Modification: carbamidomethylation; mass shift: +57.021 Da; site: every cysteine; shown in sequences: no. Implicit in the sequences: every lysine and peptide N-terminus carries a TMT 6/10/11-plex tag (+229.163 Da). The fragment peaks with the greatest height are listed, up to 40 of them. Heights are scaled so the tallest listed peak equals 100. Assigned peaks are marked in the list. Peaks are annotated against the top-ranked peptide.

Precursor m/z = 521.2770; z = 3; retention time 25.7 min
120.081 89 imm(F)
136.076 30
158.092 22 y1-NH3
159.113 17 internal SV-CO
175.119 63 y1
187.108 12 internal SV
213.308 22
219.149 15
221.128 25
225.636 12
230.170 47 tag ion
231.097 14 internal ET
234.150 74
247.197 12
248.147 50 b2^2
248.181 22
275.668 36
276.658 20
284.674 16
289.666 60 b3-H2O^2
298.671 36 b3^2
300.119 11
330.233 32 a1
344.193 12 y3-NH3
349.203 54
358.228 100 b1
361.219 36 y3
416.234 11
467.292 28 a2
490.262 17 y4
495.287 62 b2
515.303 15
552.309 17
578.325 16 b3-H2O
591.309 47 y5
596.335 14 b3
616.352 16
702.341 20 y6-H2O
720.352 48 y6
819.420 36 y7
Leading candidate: QHTFVETESVR - firm
Modified residues: only the fixed ones; Elemental formula: C65[13C]4H109N18[15N]O22; Precursor error: -0.5 ppm; Explained intensity: 68%; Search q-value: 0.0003; Stretches of unproven order: S9-V10

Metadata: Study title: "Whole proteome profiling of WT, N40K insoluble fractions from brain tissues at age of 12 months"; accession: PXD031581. The biological source of the sample is Mus musculus. Sample conditions: run type: fraction series; material: hippocampus; time: 12 months of age; extract: RIPA-insoluble fraction (8 M urea, 2% SDS); tmt mix: wild type and N40K transgenic; fraction: 29. The digestion used trypsin. Which instrument and fragmentation? Q Exactive HF and HCD.